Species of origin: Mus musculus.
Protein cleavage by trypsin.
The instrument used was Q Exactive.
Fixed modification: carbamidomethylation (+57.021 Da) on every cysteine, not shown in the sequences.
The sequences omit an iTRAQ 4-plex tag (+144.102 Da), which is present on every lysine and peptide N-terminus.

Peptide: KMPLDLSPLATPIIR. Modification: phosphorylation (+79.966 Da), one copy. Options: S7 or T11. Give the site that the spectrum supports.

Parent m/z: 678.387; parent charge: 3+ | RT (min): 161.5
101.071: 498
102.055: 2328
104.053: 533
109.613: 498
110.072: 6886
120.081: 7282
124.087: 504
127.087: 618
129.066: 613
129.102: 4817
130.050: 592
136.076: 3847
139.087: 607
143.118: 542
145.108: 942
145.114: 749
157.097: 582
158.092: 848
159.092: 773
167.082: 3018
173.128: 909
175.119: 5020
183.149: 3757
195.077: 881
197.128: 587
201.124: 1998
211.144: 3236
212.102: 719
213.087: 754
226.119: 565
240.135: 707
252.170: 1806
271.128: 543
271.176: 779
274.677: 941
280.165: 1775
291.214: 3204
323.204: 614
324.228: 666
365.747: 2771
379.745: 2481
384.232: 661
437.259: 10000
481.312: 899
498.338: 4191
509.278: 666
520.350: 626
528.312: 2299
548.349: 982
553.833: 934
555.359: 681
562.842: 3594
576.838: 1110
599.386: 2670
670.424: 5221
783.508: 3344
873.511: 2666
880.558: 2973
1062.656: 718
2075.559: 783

So it is S7: KMPLDLS[Phospho]PLATPIIR. A fit to y6 at 670.424, y7 at 783.508 and y8 at 880.558 is obtained with S7 and not with T11.

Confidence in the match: 99%
Assignments: 104.053 Imm-M, 145.108 tag ion, 158.092 y1-17, 175.119 y1, 183.149 int(PL-28), 211.144 int(PL), 271.176 y2-17, 274.677 b2(2+), 323.204 b3(2+), 324.228 int(PII), 379.745 b4(2+), 437.259 b5(2+), 481.312 y4-17, 498.338 y4, 520.350 a2, 528.312 b7-98(2+), 548.349 b2, 576.838 b8-98(2+), 599.386 y5, 670.424 y6, 783.508 y7, 873.511 b5, 880.558 y8, 1062.656 y10-98